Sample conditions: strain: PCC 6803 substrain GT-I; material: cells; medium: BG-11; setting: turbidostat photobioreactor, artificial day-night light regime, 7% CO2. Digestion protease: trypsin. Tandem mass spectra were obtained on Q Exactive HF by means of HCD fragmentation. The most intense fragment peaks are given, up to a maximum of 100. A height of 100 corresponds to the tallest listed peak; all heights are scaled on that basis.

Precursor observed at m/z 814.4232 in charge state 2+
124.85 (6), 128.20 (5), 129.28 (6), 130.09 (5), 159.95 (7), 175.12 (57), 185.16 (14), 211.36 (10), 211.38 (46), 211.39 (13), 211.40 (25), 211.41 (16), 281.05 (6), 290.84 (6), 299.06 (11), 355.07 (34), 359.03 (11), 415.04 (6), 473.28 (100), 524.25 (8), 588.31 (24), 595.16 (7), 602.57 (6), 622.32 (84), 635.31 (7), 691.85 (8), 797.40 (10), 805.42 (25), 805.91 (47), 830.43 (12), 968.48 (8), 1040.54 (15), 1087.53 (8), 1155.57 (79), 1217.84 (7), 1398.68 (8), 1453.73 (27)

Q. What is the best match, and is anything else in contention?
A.
1. IVGDRQELEDNLAR (firm, 99%)

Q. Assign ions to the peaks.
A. y1 at 175.12; y4 at 473.28; y5 at 588.31; y7 at 830.43; y9 at 1087.53; y10^2 at 622.32; b9 at 1040.54; b10 at 1155.57; b11^2 at 635.31; b12^2 at 691.85; b13 at 1453.73; a2 at 185.16; prec-18^2 at 805.42; prec-17^2 at 805.91